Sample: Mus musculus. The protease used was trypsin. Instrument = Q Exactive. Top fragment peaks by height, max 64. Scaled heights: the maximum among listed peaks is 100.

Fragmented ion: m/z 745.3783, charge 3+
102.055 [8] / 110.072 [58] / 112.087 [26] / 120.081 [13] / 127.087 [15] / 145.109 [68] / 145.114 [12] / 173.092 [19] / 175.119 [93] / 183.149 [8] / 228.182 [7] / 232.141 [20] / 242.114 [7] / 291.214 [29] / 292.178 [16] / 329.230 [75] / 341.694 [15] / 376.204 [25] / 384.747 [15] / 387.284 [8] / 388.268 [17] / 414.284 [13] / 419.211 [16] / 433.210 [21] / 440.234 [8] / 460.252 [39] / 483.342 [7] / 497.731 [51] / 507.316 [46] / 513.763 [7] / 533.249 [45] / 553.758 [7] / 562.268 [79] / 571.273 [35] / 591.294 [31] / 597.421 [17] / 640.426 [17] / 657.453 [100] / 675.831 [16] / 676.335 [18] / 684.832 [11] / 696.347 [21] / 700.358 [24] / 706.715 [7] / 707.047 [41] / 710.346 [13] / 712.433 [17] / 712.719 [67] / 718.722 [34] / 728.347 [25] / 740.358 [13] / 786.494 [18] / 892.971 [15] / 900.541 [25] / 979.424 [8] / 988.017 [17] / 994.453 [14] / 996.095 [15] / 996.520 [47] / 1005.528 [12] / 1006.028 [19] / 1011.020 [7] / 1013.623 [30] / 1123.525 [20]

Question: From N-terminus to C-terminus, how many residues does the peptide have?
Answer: A total of 15 residues.

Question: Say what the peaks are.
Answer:
175.119,y1
657.453,y4
329.230,y4++
786.494,y5
900.541,y6
1013.623,y7
507.316,y7++
292.178,b1
341.694,b4++
640.426,y4-NH3
384.747,y5-H2O++
376.204,b5-H3PO4++
440.234,b6-H3PO4++
1123.525,b8-H3PO4
562.268,b8-H3PO4++
675.831,b10-H3PO4++
740.358,b11-H3PO4++
712.719,precursor-H3PO4+++
483.342,int PIK(itraq4)
102.055,immonium E
112.087,immonium R-NH3
120.081,immonium F
145.109,cleaved tag
676.335,b10-H3PO4++ isotope

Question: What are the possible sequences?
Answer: (itraq4)-FSFRS(ph)QEDLNEPIK(itraq4)R
Estimated confidence: 0.90
Other possibilities: (itraq4)-FS(ph)FRSQEDLNEPIK(itraq4)R [0.05]

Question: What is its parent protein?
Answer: CLIP-associating protein 1 (Clasp1, Q80TV8), residues 1189 to 1203.

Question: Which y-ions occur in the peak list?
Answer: y1, y4, y5, y6 and y7.

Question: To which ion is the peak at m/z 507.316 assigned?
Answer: That's y7++ at m/z 507.316, in other words the last 7 residues (LNEPIKR), charge 2+.

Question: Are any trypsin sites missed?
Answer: 2 missed, following R4 and K14.